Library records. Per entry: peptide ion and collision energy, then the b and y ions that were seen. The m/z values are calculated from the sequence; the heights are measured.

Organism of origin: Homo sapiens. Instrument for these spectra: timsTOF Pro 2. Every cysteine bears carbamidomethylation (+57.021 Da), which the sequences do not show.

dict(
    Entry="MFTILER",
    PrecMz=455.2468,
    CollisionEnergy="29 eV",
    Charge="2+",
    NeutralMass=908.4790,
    ms2={304.1616: (40, "y2"), 417.2456: (31, "y3"), 530.3297: (54, "y4"), 631.3774: (100, "y5"), 778.4457: (88, "y6")}
)

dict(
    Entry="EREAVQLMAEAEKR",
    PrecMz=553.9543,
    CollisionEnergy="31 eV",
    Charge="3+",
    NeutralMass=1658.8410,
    ms2={303.2139: (41, "y2"), 432.2565: (64, "y3"), 486.2307: (52, "b4"), 503.2936: (81, "y4"), 585.2991: (52, "b5"), 632.3362: (100, "y5"), 703.3734: (92, "y6"), 713.3577: (51, "b6"), 826.4418: (39, "b7"), 834.4138: (42, "y7"), 947.4979: (40, "y8"), 957.4822: (8, "b8")}
)

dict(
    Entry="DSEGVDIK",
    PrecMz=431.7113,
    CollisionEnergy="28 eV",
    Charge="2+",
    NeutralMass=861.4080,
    ms2={260.1969: (54, "y2"), 474.2922: (100, "y4"), 531.3137: (93, "y5"), 603.2256: (17, "b6"), 660.3563: (94, "y6"), 747.3883: (28, "y7")}
)

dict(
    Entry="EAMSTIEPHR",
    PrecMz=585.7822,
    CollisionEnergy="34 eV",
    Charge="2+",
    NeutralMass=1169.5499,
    ms2={409.2306: (100, "y3"), 538.2732: (71, "y4"), 651.3573: (65, "y5"), 752.4050: (32, "y6"), 839.4370: (50, "y7"), 970.4775: (42, "y8")}
)

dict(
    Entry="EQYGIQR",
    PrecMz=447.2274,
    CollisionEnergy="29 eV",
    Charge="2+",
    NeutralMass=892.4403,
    ms2={303.1775: (85, "y2"), 416.2616: (100, "y3"), 421.1718: (87, "b3"), 473.2831: (65, "y4"), 636.3464: (71, "y5"), 719.3359: (10, "b6")}
)

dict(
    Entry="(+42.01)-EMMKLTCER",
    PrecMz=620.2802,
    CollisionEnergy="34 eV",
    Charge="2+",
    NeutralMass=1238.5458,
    ms2={464.1922: (56, "y3"), 562.2364: (100, "b4"), 565.2399: (42, "y4"), 675.3204: (11, "b5"), 678.3239: (30, "y5"), 806.4189: (34, "y6")}
)

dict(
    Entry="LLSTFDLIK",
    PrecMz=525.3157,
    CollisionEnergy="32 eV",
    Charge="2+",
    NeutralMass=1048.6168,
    ms2={227.1754: (22, "b2"), 373.2809: (18, "y3"), 488.3079: (7, "y4"), 635.3763: (10, "y5"), 677.3505: (14, "b6"), 736.4240: (29, "y6"), 790.4345: (11, "b7"), 823.4560: (100, "y7"), 936.5400: (26, "y8")}
)

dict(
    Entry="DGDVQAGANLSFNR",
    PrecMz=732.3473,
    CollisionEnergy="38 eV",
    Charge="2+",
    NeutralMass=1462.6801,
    ms2={288.0826: (94, "b3"), 387.1510: (49, "b4"), 515.2096: (45, "b5"), 523.2623: (50, "y4"), 586.2467: (50, "b6"), 636.3464: (51, "y5"), 714.3053: (55, "b8"), 750.3893: (64, "y6"), 821.4265: (31, "y7"), 828.3483: (17, "b9"), 878.4479: (100, "y8"), 949.4850: (52, "y9"), 1077.5436: (62, "y10")}
)

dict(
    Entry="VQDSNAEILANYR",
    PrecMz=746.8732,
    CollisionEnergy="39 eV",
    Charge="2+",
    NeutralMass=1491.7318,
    ms2={343.1612: (87, "b3"), 452.2252: (71, "y3"), 523.2623: (100, "y4"), 615.2733: (72, "b6"), 636.3464: (37, "y5"), 744.3159: (52, "b7"), 749.4304: (56, "y6"), 878.4730: (85, "y7"), 949.5101: (38, "y8"), 970.4840: (34, "b9"), 1063.5531: (66, "y9"), 1265.6121: (31, "y11")}
)

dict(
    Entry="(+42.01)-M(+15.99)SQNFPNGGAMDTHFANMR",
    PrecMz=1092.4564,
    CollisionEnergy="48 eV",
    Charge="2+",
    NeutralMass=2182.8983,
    ms2={420.2024: (100, "y3"), 491.2395: (89, "y4"), 638.3079: (55, "y5"), 666.2552: (85, "b5"), 763.3079: (12, "b6"), 1193.5190: (23, "y10"), 1421.6049: (61, "y13")}
)

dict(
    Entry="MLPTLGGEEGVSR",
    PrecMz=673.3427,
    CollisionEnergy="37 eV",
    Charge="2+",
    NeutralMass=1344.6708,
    ms2={342.1846: (42, "b3"), 418.2408: (49, "y4"), 443.2323: (30, "b4"), 547.2834: (31, "y5"), 613.3378: (40, "b6"), 676.3260: (31, "y6"), 733.3475: (52, "y7"), 790.3690: (100, "y8"), 903.4531: (54, "y9"), 985.4659: (21, "b10"), 1004.5007: (41, "y10"), 1084.5343: (45, "b11"), 1101.5535: (36, "y11")}
)